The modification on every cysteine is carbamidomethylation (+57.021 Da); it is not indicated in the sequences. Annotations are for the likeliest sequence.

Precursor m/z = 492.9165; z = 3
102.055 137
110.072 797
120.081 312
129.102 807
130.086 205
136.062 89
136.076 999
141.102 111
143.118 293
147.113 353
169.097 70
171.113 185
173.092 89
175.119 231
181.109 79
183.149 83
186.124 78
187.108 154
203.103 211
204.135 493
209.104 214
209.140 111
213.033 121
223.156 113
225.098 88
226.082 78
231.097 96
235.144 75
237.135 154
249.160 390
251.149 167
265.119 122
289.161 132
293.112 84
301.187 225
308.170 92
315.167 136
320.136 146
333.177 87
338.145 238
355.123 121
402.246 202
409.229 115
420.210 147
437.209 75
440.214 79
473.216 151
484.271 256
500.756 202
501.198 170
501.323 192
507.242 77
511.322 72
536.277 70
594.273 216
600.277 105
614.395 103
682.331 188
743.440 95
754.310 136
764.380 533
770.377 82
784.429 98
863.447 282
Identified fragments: {"y1": 147.113, "y2": 204.135, "y3": 333.177, "y4": 420.210, "y5": 507.242, "y6": 594.273, "y8": 764.380, "y9": 863.447, "y10²⁺": 500.756, "y11²⁺": 536.277, "y13²⁺": 682.331, "b7": 770.377, "y1-H2O": 129.102, "y1-NH3": 130.086, "y2-H2O": 186.124, "y2-NH3": 187.108, "y3-H2O": 315.167, "a2": 249.160, "GI-CO internal": 143.118, "GI internal": 171.113, "AH-CO internal": 181.109, "AH internal": 209.104, "HV-CO internal": 209.140, "HV internal": 237.135, "YE-CO internal": 265.119, "YE internal": 293.112, "AHV internal": 308.170, "EAH-H2O internal": 320.136, "EAH internal": 338.145, "imm. E": 102.055, "imm. H": 110.072, "imm. Y": 136.076}
Top hit: IYEAHVGISSSEGK, probability 99%
Mods: none
Monoisotopic mass: 1475.7256 Da
Precursor error: +1.4 ppm
Intensity explained: 66%
Order not shown by the fragments: Y2-E3

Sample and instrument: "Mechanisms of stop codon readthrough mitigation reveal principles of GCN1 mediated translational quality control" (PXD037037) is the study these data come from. Organisms in this study: Caenorhabditis elegans and Homo sapiens. Digestion enzyme: trypsin. Peptides were fragmented with HCD and the spectra were recorded on Q Exactive HF.